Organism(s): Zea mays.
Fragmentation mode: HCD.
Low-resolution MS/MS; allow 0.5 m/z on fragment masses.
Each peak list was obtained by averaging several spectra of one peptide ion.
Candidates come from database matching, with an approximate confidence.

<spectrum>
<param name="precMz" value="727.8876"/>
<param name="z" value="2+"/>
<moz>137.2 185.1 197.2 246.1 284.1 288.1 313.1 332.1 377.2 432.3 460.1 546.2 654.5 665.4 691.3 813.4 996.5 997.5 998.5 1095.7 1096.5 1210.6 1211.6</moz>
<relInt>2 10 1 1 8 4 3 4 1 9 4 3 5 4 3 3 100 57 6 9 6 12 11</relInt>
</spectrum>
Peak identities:
y2 +IR	288.1
y5 +LTY	665.4
y8 +PSF	996.5
y9 +V	1095.7
y10 +D	1210.6
y11 2+ +P	654.5
a3	332.1
y8 iso1	997.5
y9 iso1	1096.5
y10 iso1	1211.6
Best candidate: FPDVPSFLTYIR (almost certain)
Calculated mass: 1453.7606 Da
Share of listed intensity explained: 80%
Bond coverage: 6 of 11